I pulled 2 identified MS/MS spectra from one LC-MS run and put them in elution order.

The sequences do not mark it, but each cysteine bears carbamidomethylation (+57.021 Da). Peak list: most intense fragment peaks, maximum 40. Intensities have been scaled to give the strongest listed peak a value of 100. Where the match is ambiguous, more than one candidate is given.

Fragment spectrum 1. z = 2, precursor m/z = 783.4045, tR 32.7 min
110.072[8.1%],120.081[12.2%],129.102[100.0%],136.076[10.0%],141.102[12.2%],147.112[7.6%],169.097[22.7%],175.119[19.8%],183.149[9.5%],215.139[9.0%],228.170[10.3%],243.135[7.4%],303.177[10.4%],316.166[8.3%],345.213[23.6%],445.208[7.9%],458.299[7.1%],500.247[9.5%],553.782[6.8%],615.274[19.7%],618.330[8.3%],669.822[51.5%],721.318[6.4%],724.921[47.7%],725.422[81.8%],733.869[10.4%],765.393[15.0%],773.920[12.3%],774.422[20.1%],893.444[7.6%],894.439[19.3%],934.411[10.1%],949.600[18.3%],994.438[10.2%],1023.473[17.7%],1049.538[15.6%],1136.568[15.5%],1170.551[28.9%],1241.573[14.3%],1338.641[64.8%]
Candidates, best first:
  VKPAFEEFCLPTK, 0.99
Stretches of unproven order: P11-T12
Fragment assignments: 120.081: imm. F, 129.102: y1-H2O+, 147.112: y1+, 228.170: b2+, 316.166: int(PAF), 345.213: y3+, 445.208: int(PAFE), 458.299: y4+, 618.330: y5+, 669.822: y11++, 721.318: int(PAFEEF), 733.869: y12++, 765.393: y6+, 894.439: y7+, 1023.473: y8+, 1170.551: y9+, 1241.573: y10+, 1338.641: y11+

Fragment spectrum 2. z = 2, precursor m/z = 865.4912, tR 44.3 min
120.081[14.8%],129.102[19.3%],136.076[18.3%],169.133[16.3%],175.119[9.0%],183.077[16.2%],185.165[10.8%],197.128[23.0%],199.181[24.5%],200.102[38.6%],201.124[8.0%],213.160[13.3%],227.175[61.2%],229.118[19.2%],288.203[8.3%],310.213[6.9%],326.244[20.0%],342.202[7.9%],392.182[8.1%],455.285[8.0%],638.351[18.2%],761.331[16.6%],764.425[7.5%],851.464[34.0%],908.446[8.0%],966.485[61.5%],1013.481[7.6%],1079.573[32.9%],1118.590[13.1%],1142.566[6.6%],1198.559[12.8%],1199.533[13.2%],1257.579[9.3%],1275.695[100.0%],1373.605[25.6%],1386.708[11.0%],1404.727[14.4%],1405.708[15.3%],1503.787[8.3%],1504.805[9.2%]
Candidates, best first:
  LLVEPVIN(deam)SYLLAER, 0.99
Species: Homo sapiens
Stretches of unproven order: P5-V6, Y10-E14
Fragment assignments: 136.076: imm. Y, 169.133: int(PV-CO), 175.119: y1+, 185.165: int(LV-CO), 197.128: int(PV), 199.181: a2+, 201.124: int(VE-CO), 213.160: int(LV), 227.175: b2+, 229.118: int(VE), 310.213: int(PVI), 326.244: b3+, 342.202: int(LVE), 455.285: b4+, 638.351: y11++, 764.425: y6+, 851.464: y7+, 966.485: y8+, 1079.573: y9+, 1275.695: y11+, 1404.727: y12+, 1503.787: y13+

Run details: Sample origin: Homo sapiens. Experimental condition: run type: fraction series; strain: MHCC97H; material: cells; health: hepatocellular carcinoma; method: Q Exactive, data-dependent LC-MS/MS; fraction: fraction 9. The technique used to fragment the peptides was HCD.